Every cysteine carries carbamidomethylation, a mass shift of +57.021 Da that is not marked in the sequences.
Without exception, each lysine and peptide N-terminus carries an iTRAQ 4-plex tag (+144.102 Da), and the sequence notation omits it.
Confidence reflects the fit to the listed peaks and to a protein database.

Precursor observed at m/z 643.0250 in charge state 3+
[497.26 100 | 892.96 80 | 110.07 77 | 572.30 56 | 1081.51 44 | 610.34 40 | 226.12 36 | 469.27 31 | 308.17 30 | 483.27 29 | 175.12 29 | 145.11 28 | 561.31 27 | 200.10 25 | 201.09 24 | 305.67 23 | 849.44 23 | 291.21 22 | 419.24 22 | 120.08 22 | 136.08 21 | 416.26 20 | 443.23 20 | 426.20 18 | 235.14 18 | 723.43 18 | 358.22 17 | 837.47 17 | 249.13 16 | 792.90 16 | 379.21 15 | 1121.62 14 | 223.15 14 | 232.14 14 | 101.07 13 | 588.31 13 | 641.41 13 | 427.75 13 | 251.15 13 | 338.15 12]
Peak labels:
  101.07 imm Q
  110.07 imm H
  145.11 cleaved tag
  200.10 y2-H2O
  201.09 y2-NH3
  223.15 internal HI-CO
  226.12 internal PQ
  249.13 b3++
  251.15 internal HI
  305.67 b4++
  308.17 internal GIH
  419.24 b6++
  426.20 y4-NH3
  443.23 y4
  469.27 a3
  483.27 b7++
  497.26 b3
  561.31 b9++
  610.34 b4
  723.43 b5
  837.47 b6
  1121.62 b9
Proposed sequence: QSHILNQVGIHIPQQA
Confidence: fairly high, 90%
Modified residues: only the fixed ones | Monoisotopic mass: 1926.0557 Da | Matched intensity: 59% | Backbone bonds with an ion: 7 of 15 | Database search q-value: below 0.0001 | Source protein: Golgi membrane protein 1 (Golm1, Q91XA2) | Taxon: Mus musculus | Residues whose order the peaks leave open: Q1-H3, V8-G9, I10-I12, P13-A16

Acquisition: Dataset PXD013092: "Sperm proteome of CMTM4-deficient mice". The analysed material came from Mus musculus. Sample conditions: material: sperm; itraq mix: Cmtm4 knockout and wild type. Proteins were digested with trypsin. Analysis was carried out on Q Exactive.